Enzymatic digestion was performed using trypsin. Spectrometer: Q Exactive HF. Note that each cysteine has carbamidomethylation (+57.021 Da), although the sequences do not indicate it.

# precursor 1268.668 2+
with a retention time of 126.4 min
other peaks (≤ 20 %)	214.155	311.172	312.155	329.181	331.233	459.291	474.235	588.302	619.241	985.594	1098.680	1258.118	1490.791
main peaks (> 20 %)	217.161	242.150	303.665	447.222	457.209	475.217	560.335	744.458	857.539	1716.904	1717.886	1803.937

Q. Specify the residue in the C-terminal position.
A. K, lysine.

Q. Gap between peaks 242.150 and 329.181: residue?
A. Spacing 87.031 -> serine (S), residue mass 87.032.

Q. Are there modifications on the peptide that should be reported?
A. Modifications to report: none.

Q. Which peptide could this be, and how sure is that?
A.
* QLSYLQSPEYNDLQLALTQLAK (99%)

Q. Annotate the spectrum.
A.
mz,ion
1716.904,y15
242.150,b2
1803.937,y16
560.335,y5
475.217,b4-NH3
744.458,y7
857.539,y8
1098.680,y10
214.155,a2
474.235,b4-H2O
329.181,b3
588.302,b5-NH3
312.155,b3-NH3
311.172,b3-H2O
1490.791,y13
985.594,y9
331.233,y3
459.291,y4